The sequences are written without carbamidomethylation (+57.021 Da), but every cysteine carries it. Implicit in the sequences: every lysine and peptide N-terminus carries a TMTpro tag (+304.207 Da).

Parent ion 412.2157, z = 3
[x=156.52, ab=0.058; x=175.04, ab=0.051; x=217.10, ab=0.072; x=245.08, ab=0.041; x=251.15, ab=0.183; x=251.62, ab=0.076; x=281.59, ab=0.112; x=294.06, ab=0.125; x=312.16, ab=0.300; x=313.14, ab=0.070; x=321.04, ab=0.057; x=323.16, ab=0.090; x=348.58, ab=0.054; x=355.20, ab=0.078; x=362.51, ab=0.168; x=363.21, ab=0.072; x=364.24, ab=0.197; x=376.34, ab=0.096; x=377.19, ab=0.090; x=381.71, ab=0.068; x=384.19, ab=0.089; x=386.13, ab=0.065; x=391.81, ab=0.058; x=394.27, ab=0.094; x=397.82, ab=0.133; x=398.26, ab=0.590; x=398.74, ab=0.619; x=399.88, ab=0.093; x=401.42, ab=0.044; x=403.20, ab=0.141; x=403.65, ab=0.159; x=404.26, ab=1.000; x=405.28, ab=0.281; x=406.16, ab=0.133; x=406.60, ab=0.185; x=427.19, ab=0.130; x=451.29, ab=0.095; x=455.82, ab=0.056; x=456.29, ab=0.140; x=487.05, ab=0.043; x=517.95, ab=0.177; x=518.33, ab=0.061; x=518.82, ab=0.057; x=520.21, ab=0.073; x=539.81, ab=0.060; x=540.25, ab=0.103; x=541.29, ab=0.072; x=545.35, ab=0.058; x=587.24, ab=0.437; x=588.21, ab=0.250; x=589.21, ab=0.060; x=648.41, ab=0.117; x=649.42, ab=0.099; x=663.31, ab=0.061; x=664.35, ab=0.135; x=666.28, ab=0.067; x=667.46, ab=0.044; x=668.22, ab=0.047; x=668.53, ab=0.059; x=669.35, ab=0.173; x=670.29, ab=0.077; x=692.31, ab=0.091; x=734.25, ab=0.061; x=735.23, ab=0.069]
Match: VPFCDHR
Confidence in the match: 99%
Modifications: only the fixed ones; Chemical formula: C48[13C]7H84N14[15N]2O14S; Theoretical neutral mass: 1233.6249 Da; Explained intensity: 30%; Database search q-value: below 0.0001
Annotated peaks: y1 at 175.04, y4^2 or y2-H2O at 294.06, y2 at 312.16, a1 at 376.34, b1 at 404.26, b1 13C at 405.28, y3 at 427.19, y4 at 587.24, b3 at 648.41, y5 at 734.25

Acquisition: Organism of origin: Streptomyces formicae. Conditions of this sample: material: whole-cell biomass; medium: SFM agar; time: 5 days growth. Digested with trypsin. Tandem mass spectra were obtained on Orbitrap Eclipse by means of CID fragmentation. Fragment masses are of low resolution, good to about 0.5 m/z.